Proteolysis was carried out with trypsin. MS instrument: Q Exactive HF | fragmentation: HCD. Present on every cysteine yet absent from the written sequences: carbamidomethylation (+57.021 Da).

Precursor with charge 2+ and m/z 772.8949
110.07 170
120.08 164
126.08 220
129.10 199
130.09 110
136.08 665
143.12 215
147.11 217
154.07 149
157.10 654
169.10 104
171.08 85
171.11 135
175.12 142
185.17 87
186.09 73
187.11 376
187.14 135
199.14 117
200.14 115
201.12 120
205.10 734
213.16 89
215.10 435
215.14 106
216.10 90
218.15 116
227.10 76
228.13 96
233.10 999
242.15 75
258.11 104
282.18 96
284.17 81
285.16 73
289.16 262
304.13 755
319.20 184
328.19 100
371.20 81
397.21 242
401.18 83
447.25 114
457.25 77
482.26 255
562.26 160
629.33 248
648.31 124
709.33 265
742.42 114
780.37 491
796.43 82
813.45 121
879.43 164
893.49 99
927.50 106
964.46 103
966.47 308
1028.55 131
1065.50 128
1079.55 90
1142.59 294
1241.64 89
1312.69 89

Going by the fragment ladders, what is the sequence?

From precursor m/z 772.8949 and charge 2+, the neutral mass comes to 1543.775 Da.

y ions in order from the C-terminus, measured from water plus a proton (19.018):
y1 147.11: +128.09 = K
y2 218.15: +71.04 = A
y3 319.20: +101.05 = T
y4 482.26: +163.06 = Y
y5 629.33: +147.07 = F
y6 742.42: +113.09 = L/I
y7 813.45: +71.03 = A
y8 927.50: +114.05 = N
y9 1028.55: +101.05 = T
y10 1142.59: +114.04 = N
y11 1241.64: +99.05 = V
y12 1312.69: +71.05 = A
Taking the last y ion from MH+ leaves 232.09 = a gap that fits M + T (order open)

b fragments, read from the N-terminus, starting with one proton (1.007):
b2 233.10: +232.09 = a gap that fits M + T (order open)
b3 304.13: +71.03 = A

Result: [232.09]AVNTNALFYTAK, incomplete where a mass is shown. L stands for leucine or isoleucine, which have the same mass.

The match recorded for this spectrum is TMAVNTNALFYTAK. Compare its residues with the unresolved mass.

232.09 Da is TM, whose residues add up to 232.088.
Peptide mass: 1543.770 Da (calculated).

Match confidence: 99%
Interpreted peaks:
147.11,y1
218.15,y2
319.20,y3
482.26,y4
629.33,y5
742.42,y6
813.45,y7
927.50,y8
1028.55,y9
1142.59,y10
1241.64,y11
1312.69,y12
233.10,b2
304.13,b3
129.10,y1-H2O
130.09,y1-NH3
200.14,y2-H2O
201.12,y2-NH3
796.43,y7-NH3
205.10,a2
143.12,AV-CO internal
171.11,AV internal
186.09,NA internal
216.10,NT internal
285.16,AVN internal
401.18,NTNA internal
120.08,immonium F
136.08,immonium Y